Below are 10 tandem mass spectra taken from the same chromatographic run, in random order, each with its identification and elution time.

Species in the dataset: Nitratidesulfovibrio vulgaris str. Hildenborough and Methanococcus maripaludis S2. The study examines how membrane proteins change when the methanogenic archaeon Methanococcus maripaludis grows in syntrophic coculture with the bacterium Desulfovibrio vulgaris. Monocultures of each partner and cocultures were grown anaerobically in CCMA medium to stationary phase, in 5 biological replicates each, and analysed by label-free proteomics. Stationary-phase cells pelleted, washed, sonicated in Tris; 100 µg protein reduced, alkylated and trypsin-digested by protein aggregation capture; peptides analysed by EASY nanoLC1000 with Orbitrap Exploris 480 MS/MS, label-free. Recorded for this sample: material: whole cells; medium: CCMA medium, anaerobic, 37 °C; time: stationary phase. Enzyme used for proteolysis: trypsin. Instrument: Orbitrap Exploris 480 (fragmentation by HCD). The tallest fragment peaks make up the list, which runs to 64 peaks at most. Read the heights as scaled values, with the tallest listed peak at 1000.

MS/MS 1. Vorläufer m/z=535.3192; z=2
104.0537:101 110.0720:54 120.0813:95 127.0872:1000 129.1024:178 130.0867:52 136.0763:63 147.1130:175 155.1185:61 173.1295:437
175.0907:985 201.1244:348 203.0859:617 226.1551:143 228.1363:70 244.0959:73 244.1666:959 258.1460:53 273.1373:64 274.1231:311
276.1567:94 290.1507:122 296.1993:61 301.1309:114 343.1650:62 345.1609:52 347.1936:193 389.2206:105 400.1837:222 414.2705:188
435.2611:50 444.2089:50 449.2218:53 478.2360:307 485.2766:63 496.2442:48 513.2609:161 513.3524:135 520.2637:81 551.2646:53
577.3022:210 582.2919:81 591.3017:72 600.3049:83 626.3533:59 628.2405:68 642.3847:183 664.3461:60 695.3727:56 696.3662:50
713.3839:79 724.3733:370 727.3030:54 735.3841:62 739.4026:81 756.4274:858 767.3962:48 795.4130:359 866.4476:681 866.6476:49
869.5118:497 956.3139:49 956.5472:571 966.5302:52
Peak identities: y_1 +K (147.1130); y_2 +P (244.1666); y_4 +GI (414.2705); y_6 +EV (642.3847); y_7 +N (756.4274); y_8 +I (869.5118); y_8^2+ (435.2611); y_9 +S (956.5472); b_2 +LS (201.1244); b_7 (713.3839); y_1-H2O (129.1024); y_1-NH3 (130.0867); y_2-H2O (226.1551); y_7-NH3 (739.4026); b_3-H2O (296.1993); b_7-H2O (695.3727); b_7-NH3 (696.3662); a_2 (173.1295); internal NEV (343.1650); internal NEVG (400.1837); internal SINE (444.2089)
Match: LSINEVGIPK
Probability correct: 99%
Likely interfering peptide: AMAAFVMAEK/2 at m/z 534.77, with b_2 (203.0859); b_3 (274.1231); y_2 (276.1567); b_4 (345.1609); y_3 (347.1936); y_4 (478.2360); y_5 (577.3022); b_6 (591.3017); y_6 (724.3733); y_7 (795.4130); y_8 (866.4476)
RT (min): 26.7

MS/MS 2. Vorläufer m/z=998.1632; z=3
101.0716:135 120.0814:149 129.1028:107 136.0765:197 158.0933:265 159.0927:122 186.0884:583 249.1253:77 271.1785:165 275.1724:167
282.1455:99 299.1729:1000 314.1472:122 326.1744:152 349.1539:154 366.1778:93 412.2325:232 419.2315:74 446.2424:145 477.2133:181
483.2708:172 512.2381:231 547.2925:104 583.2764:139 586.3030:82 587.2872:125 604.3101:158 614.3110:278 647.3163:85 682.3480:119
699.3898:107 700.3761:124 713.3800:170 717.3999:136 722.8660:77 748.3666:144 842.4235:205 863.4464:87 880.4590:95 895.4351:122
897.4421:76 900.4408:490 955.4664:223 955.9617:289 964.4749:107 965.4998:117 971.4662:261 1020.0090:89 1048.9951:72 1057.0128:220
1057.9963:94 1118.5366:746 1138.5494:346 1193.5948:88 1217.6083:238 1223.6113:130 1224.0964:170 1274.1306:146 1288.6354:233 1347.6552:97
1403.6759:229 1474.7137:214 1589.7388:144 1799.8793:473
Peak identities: y_3 +GAK (275.1724); y_4 +H (412.2325); y_5 +A (483.2708); y_6 +M (614.3110); y_7 +V (713.3800); y_8 +E (842.4235); y_9 +E (971.4662); y_10 +F (1118.5366); y_11 +V (1217.6083); y_12 +A (1288.6354); y_13 +D (1403.6759); y_14 +A (1474.7137); y_15 +D (1589.7388); y_17 +PL (1799.8793); y_17^2+ (900.4408); y_18^2+ +Q (964.4749); y_20^2+ +GQ (1057.0128); y_21^2+ +Y (1138.5494); y_23^2+ +GL (1223.6113); y_24^2+ +T (1274.1306); y_25^2+ +F (1347.6552); b_2 +NA (186.0884); b_3 +L (299.1729); b_4 +F (446.2424); b_5 +T (547.2925); b_6 +G (604.3101); b_7 +L (717.3999); b_8 +Y (880.4590); b_11 +GQQ (1193.5948); y_1-H2O (129.1028); y_18-H2O^2+ (955.4664); y_18-NH3^2+ (955.9617); b_3-NH3 (282.1455); b_6-H2O (586.3030); b_6-NH3 (587.2872); b_7-H2O (699.3898); b_7-NH3 (700.3761); b_8-NH3 (863.4464); a_2 (158.0933); a_3 (271.1785); internal FT (249.1253); internal GQQ (314.1472); internal PLD (326.1744); internal YGQ (349.1539); internal LFTG (419.2315); internal YGQQ (477.2133); internal PLDAD (512.2381); internal PLDADA (583.2764); imm. Q (101.0716); imm. F (120.0814); imm. Y (136.0765)
Match: NALFTGLYGQQPLDADAVFEEVMAHGAK
Probability correct: 99%
RT (min): 48.2

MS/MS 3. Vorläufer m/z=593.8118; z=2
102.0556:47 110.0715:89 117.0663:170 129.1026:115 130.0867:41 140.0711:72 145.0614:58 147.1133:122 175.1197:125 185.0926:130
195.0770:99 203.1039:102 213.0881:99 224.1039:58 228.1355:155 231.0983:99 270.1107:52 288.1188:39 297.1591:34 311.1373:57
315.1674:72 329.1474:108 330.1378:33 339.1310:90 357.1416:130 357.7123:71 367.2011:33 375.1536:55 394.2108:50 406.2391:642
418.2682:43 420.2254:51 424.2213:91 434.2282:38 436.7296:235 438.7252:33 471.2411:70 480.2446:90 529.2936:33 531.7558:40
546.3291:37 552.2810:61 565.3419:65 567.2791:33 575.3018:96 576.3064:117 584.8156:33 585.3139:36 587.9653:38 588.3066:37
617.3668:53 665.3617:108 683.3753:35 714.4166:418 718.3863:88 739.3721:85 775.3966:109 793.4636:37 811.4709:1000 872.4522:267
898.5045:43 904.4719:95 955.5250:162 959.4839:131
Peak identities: y_1 +K (147.1133); y_4 +ASE (434.2282); y_9 (775.3966); y_10 +P (872.4522); y_10^2+ (436.7296); y_11 +S (959.4839); y_11^2+ (480.2446); b_2 +IN (228.1355); b_3 +S (315.1674); y_1-H2O (129.1026); y_1-NH3 (130.0867); y_11-H2O^2+ (471.2411); b_3-H2O (297.1591); b_4-H2O (394.2108); imm. E (102.0556)
Match: INSPGGGAVASEK
Probability correct: 95%
Likely interfering peptide: ETGSPPAQSAIK/2 at m/z 593.31, with b_2 (231.0983); b_3 (288.1188); b_4 (375.1536); y_4 (418.2682); y_5 (546.3291); y_6 (617.3668); y_7 (714.4166); y_8 (811.4709); y_9 (898.5045); y_10 (955.5250)
RT (min): 10.2

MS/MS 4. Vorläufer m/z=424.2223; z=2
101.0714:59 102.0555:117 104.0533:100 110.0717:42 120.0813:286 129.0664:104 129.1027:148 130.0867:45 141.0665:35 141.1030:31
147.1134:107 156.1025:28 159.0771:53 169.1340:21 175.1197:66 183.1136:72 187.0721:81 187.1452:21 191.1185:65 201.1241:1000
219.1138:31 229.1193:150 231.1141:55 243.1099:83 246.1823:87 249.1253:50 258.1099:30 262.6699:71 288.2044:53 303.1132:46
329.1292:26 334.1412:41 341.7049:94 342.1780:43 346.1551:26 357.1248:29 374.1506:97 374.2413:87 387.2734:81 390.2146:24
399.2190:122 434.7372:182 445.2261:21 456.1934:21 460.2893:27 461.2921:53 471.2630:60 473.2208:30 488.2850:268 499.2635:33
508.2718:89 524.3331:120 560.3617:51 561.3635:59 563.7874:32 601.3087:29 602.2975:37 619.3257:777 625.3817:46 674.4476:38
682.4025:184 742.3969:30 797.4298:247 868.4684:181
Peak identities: y_1 +K (147.1134); y_2 +V (246.1823); y_4 +GA (374.2413); y_5 +N (488.2850); y_6 +M (619.3257); b_2 +DL (229.1193); y_1-H2O (129.1027); y_1-NH3 (130.0867); y_5-NH3 (471.2630); y_6-NH3 (602.2975); b_4-H2O (456.1934); a_2 (201.1241); internal NGA (243.1099); internal MNG (303.1132); internal NGAV (342.1780); internal MNGA (374.1506); imm. M (104.0533)
Match: DLMNGAVK
Probability correct: 99%
Likely interfering peptide: AGEFADGTHVLR/3 at m/z 424.89, with b_2 (129.0664); y_1 (175.1197); b_3 (258.1099); y_2 (288.2044); y_3 (387.2734); y_4 (524.3331); y_5 (625.3817); y_6 (682.4025); y_7 (797.4298); y_8 (868.4684)
RT (min): 17.2

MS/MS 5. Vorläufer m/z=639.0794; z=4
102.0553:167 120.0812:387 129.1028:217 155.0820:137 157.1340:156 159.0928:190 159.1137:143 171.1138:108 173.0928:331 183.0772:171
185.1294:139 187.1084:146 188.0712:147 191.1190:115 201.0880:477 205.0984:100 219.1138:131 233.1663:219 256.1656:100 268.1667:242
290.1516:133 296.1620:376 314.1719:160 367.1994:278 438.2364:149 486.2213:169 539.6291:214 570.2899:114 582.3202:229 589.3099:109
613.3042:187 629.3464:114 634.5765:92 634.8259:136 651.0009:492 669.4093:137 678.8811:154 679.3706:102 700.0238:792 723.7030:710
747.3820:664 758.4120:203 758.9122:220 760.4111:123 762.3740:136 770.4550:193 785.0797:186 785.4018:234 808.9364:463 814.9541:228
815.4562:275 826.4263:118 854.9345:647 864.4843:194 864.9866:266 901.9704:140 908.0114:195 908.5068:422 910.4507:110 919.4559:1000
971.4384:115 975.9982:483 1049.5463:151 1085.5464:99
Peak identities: y_1 +W (205.0984); y_8 (971.4384); y_8^2+ (486.2213); y_13^2+ (762.3740); y_14^2+ +K (826.4263); y_15^2+ +G (854.9345); y_15^3+ (570.2899); y_16^2+ +E (919.4559); y_16^3+ (613.3042); y_17^2+ +I (975.9982); y_17^3+ (651.0009); y_18^3+ +F (700.0238); y_19^3+ +A (723.7030); y_20^3+ +A (747.3820); y_21^3+ +L (785.0797); b_2 +EA (201.0880); b_3 +L (314.1719); y_16-H2O^2+ (910.4507); b_2-H2O (183.0772); b_3-H2O (296.1620); b_4-H2O (367.1994); b_5-H2O (438.2364); a_1 (102.0553); a_2 (173.0928); precursor-H2O^4+ (634.5765); precursor-NH3^4+ (634.8259); internal AL-CO (157.1340); internal AL (185.1294); internal AF-CO (191.1190); internal AF (219.1138); internal ALA (256.1656); internal AAF (290.1516); imm. F (120.0812); imm. W (159.0928)
Match: EALAAFIEGKLRPADTADREGHW
Probability correct: 99%
RT (min): 34.2

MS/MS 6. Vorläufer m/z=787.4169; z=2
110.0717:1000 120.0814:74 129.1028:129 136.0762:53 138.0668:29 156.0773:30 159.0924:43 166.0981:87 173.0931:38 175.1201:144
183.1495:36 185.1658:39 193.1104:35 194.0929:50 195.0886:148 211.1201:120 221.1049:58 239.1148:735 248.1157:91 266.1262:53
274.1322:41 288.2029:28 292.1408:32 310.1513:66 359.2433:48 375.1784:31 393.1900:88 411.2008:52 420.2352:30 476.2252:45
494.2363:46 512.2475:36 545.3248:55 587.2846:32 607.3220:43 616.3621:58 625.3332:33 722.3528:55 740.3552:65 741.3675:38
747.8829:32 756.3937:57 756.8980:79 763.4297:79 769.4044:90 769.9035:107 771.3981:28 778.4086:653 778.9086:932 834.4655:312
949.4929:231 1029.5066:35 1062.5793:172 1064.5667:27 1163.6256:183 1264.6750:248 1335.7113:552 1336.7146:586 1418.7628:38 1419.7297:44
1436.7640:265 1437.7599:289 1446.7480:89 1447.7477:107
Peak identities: y_1 +R (175.1201); y_2 +L (288.2029); y_3 +A (359.2433); y_4 +W (545.3248); y_5 +A (616.3621); y_6 +F (763.4297); y_7 +A (834.4655); y_8 +D (949.4929); y_9 +L (1062.5793); y_10 +T (1163.6256); y_11 +T (1264.6750); y_12 +A (1335.7113); y_13 +T (1436.7640); b_2 +HT (239.1148); b_3 +A (310.1513); b_4 +T (411.2008); b_5 +T (512.2475); b_6 +L (625.3332); b_7 +D (740.3552); b_10 +AFA (1029.5066); y_13-H2O (1418.7628); y_13-NH3 (1419.7297); b_2-H2O (221.1049); b_3-H2O (292.1408); b_4-H2O (393.1900); b_5-H2O (494.2363); b_6-H2O (607.3220); b_7-H2O (722.3528); a_2 (211.1201); precursor-H2O^2+ (778.4086); precursor-NH3^2+ (778.9086); internal TA (173.0931); imm. H (110.0717); imm. F (120.0814); imm. W (159.0924); y_12 isotope (1336.7146); y_13 isotope (1437.7599)
Match: HTATTLDAFAWALR
Probability correct: 99%
RT (min): 37.4

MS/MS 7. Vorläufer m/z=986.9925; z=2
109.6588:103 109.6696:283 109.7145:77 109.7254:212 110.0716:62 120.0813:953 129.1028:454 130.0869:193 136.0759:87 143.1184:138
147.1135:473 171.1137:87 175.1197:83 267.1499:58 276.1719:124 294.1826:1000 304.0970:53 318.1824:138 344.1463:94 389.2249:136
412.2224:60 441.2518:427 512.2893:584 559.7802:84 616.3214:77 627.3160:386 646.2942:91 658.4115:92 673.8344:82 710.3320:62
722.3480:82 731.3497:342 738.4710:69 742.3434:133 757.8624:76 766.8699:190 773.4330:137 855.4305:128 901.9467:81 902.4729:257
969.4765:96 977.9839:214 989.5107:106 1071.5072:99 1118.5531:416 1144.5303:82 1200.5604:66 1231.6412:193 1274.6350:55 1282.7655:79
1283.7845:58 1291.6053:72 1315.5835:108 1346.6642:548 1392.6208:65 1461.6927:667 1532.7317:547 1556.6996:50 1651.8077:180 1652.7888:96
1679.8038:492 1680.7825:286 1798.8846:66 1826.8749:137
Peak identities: y_1 +K (147.1135); y_2 +F (294.1826); y_3 +F (441.2518); y_4 +A (512.2893); y_5 +D (627.3160); y_6 +D (742.3434); y_7 +L (855.4305); y_9 +SE (1071.5072); y_11 +DE (1315.5835); y_15^2+ (901.9467); b_2 +GI (171.1137); b_3 +F (318.1824); b_4 +A (389.2249); b_6 +IR (658.4115); b_7 +D (773.4330); b_8 +E (902.4729); b_9 +S (989.5107); b_10 +E (1118.5531); b_10^2+ (559.7802); b_11 +L (1231.6412); b_11^2+ (616.3214); b_12 +D (1346.6642); b_12^2+ (673.8344); b_13 +D (1461.6927); b_13^2+ (731.3497); b_14 +A (1532.7317); b_14^2+ (766.8699); b_15 +F (1679.8038); b_16 +F (1826.8749); y_1-H2O (129.1028); y_1-NH3 (130.0869); y_2-H2O (276.1719); b_13-H2O^2+ (722.3480); b_14-H2O^2+ (757.8624); a_2 (143.1184); a_15 (1651.8077); a_16 (1798.8846); precursor-H2O^2+ (977.9839); internal LDD (344.1463); imm. F (120.0813)
Match: GIFAIRDESELDDAFFK
Probability correct: 99%
RT (min): 38.7

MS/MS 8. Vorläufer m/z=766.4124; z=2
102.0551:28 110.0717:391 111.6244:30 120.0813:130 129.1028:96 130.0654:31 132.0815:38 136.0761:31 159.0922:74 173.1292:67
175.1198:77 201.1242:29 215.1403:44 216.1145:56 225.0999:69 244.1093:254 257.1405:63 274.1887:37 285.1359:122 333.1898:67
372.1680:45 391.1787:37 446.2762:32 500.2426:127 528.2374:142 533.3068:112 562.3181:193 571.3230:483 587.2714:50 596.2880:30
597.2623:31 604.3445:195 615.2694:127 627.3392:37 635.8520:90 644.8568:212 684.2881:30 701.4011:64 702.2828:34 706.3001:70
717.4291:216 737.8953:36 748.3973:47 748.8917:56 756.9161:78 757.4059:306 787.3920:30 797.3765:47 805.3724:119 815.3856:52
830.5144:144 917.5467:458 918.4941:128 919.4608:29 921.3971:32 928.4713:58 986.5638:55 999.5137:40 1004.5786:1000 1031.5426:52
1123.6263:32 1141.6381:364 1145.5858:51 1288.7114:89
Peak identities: y_1 +R (175.1198); y_3 +GT (333.1898); y_4 +I (446.2762); y_5 +S (533.3068); y_6 +A (604.3445); y_7 +L (717.4291); y_8 +L (830.5144); y_9 +S (917.5467); y_10 +S (1004.5786); y_11 +H (1141.6381); y_11^2+ (571.3230); y_12 +F (1288.7114); y_12^2+ (644.8568); y_13^2+ +W (737.8953); b_2 +GW (244.1093); b_3 +F (391.1787); b_4 +H (528.2374); b_5 +S (615.2694); b_7 +SL (815.3856); b_8 +L (928.4713); b_9 +A (999.5137); y_10-H2O (986.5638); y_11-H2O (1123.6263); y_11-H2O^2+ (562.3181); y_12-H2O^2+ (635.8520); b_5-H2O (597.2623); b_6-H2O (684.2881); b_7-H2O (797.3765); a_2 (216.1145); a_4 (500.2426); a_5 (587.2714); a_7 (787.3920); precursor-H2O^2+ (757.4059); internal SL-CO (173.1292); internal SL (201.1242); internal HS (225.0999); internal FH-CO (257.1405); internal FH (285.1359); internal FHS (372.1680); imm. H (110.0717); imm. F (120.0813); imm. W (159.0922)
Match: GWFHSSLLASIGTR
Probability correct: 99%
Likely interfering peptide: EAWNLLVDEEASR/2 at m/z 766.38, with y_6 (706.3001); y_7 (805.3724); y_9 (1031.5426); y_10 (1145.5858)
RT (min): 34.3

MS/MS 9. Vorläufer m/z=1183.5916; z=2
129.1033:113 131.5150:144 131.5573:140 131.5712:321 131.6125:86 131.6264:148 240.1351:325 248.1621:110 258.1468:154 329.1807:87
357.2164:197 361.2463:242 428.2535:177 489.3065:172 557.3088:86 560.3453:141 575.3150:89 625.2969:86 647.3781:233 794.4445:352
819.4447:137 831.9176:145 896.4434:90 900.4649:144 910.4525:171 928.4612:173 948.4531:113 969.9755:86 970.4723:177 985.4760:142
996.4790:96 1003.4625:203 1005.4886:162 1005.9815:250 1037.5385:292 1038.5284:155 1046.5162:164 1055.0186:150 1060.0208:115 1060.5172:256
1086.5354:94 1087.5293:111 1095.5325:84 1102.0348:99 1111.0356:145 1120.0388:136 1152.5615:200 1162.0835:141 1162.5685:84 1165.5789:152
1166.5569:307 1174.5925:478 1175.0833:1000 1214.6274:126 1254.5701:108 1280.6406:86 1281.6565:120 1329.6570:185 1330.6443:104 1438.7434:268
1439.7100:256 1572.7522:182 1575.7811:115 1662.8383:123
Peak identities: y_2 +TK (248.1621); y_3 +L (361.2463); y_4 +Q (489.3065); y_5 +A (560.3453); y_6 +S (647.3781); y_7 +F (794.4445); y_9 +QD (1037.5385); y_10 +D (1152.5615); y_11 +K (1280.6406); y_13 +GT (1438.7434); y_14 +H (1575.7811); y_15 +S (1662.8383); y_15^2+ (831.9176); y_16^2+ +E (896.4434); y_17^2+ +F (969.9755); y_18^2+ +A (1005.4886); y_19^2+ +V (1055.0186); b_3 +GTV (258.1468); b_4 +V (357.2164); b_5 +A (428.2535); b_6 +F (575.3150); b_9 +ESH (928.4612); b_10 +G (985.4760); b_11 +T (1086.5354); b_12 +K (1214.6274); b_13 +D (1329.6570); b_15 +QD (1572.7522); b_19^2+ (1003.4625); b_20^2+ +L (1060.0208); y_1-H2O (129.1033); y_18-H2O^2+ (996.4790); y_19-NH3^2+ (1046.5162); b_3-H2O (240.1351); b_6-H2O (557.3088); b_9-H2O (910.4525); b_14-H2O (1439.7100); b_21-NH3^2+ (1102.0348); a_9 (900.4649); precursor-H2O^2+ (1174.5925); precursor-NH3^2+ (1175.0833); y_17^2+ isotope (970.4723); y_18^2+ isotope (1005.9815); b_20^2+ isotope (1060.5172); b_11 isotope (1087.5293)
Match: GTVVAFESHGTKDQDFSAQLTK
Probability correct: 99%
RT (min): 22.8

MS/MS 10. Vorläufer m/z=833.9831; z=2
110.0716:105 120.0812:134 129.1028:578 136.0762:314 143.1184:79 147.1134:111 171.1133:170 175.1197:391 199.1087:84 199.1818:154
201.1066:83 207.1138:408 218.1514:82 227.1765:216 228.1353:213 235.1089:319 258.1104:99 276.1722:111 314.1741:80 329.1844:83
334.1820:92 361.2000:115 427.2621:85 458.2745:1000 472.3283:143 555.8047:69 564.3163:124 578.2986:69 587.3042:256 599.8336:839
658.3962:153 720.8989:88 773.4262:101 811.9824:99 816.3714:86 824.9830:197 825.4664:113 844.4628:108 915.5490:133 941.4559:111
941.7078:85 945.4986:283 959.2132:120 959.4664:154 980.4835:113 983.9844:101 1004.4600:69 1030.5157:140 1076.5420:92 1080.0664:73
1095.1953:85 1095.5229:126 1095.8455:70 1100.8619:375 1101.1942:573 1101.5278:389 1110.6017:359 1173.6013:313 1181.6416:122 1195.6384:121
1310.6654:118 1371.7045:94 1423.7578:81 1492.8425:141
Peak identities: y_1 +R (175.1197); y_4 +IIA (472.3283); y_6 +GE (658.3962); y_8 +TR (915.5490); y_8^2+ (458.2745); y_10^2+ +PD (564.3163); y_11^2+ +A (599.8336); y_13^2+ +LE (720.8989); b_2 +IL (227.1765); b_11 (1195.6384); b_14 +IIA (1492.8425); y_10-NH3 (1110.6017); y_10-NH3^2+ (555.8047); y_11-NH3 (1181.6416); y_12-NH3 (1310.6654); y_13-NH3 (1423.7578); a_2 (199.1818); precursor-H2O^2+ (824.9830); precursor-NH3^2+ (825.4664); internal LEA (314.1741)
Match: ILLEAPDTRGEIIAR
Probability correct: 99%
RT (min): 26.2